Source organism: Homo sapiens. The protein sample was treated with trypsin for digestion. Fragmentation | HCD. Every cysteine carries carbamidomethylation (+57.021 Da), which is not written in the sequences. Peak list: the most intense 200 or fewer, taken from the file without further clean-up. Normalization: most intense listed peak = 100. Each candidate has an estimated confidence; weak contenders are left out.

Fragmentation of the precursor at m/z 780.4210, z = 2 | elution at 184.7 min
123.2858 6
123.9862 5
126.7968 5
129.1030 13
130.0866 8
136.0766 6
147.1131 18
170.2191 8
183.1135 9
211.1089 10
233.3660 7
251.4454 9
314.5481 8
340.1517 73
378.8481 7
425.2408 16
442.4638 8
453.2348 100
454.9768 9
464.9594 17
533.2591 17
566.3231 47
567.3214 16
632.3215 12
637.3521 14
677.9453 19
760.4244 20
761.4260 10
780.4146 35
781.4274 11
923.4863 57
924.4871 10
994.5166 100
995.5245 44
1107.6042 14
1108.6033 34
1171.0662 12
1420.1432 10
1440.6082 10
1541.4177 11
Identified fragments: 147.11 is y1 | 533.26 is y4 | 632.32 is y5 | 760.42 is y6 | 923.49 is y7 | 994.52 is y8 | 1107.60 is y9 | 211.11 is b2 | 340.15 is b3 | 453.23 is b4 | 566.32 is b5 | 637.35 is b6 | 129.10 is y1-H2O | 130.09 is y1-NH3 | 183.11 is a2 | 425.24 is a4 | 136.08 is immonium Y | 567.32 is b5 isotope | 761.43 is y6 isotope | 924.49 is y7 isotope | 995.52 is y8 isotope
Top candidate: [Gln->pyro-Glu]-QVELLAYKVEQEK [secure, 99%]
Modifications: cyclisation to pyroglutamate on the N-terminus
Matched intensity: 73%
Source protein: Pericentrin (PCNT, O95613)
Protein positions: 2563-2575
Observed mass: 1558.827 Da